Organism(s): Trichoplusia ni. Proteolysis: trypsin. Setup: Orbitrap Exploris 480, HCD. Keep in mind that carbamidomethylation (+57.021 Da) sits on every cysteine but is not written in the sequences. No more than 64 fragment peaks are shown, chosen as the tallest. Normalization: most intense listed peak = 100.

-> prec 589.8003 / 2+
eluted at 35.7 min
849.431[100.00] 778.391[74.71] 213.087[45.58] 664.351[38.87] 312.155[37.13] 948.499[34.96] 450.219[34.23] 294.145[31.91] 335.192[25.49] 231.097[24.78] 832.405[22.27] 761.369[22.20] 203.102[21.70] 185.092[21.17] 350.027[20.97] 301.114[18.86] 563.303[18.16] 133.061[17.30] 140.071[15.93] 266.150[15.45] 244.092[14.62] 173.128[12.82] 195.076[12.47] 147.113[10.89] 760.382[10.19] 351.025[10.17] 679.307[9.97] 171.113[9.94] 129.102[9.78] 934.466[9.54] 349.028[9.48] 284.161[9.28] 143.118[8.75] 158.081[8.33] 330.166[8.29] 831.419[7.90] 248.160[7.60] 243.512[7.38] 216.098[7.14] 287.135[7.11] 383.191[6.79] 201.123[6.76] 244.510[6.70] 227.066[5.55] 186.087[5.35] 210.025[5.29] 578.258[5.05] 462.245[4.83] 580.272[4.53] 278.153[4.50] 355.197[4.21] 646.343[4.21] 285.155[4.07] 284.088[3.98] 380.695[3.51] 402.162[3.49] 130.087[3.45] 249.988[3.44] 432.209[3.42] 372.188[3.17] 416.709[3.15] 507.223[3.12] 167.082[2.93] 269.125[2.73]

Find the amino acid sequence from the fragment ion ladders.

The precursor sits at m/z 589.8003 with charge 2+, so the neutral mass is 1177.586 Da.

Starting from water plus a proton (19.018), the y series reads from the C-terminus:
y1 147.113: +128.095 = K
y2 248.160: +101.047 = T
y3 335.192: +87.032 = S
y4 450.219: +115.027 = D
y5 563.303: +113.084 = L/I
y6 664.351: +101.048 = T
y7 778.391: +114.040 = N
y8 849.431: +71.040 = A
y9 948.499: +99.068 = V
Subtract the last y ion from the whole peptide (MH+): 230.09 = possibly E + T, or M + V

b series (read from the N-terminus; start 1.007, a proton):
b2 231.097: +230.090 = possibly E + T, or M + V
b3 330.166: +99.069 = V

These steps get as far as [gap 230.090]VANTLDSTK, leaving the gaps open. Any L could be I.

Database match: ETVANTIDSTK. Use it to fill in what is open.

Gap 230.090 -> ET (230.090)
Whole peptide: calculated 1177.583 Da, measured 1177.586.

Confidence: 99%
What each peak is:
129.102 y1-H2O
130.087 y1-NH3
143.118 int. VA-CO
147.113 y1
171.113 int. VA
173.128 int. TV-CO
186.087 int. AN
201.123 int. TV
203.102 a2
213.087 b2-H2O
216.098 int. NT
231.097 b2
248.160 y2
269.125 int. ANT-H2O
285.155 int. VAN
287.135 int. ANT
312.155 b3-H2O
330.166 b3
335.192 y3
380.695 y7-H2O 2+
383.191 b4-H2O
416.709 y8-NH3 2+
432.209 y4-H2O
450.219 y4
563.303 y5
646.343 y6-H2O
664.351 y6
760.382 y7-H2O
761.369 y7-NH3
778.391 y7
831.419 y8-H2O
832.405 y8-NH3
849.431 y8
948.499 y9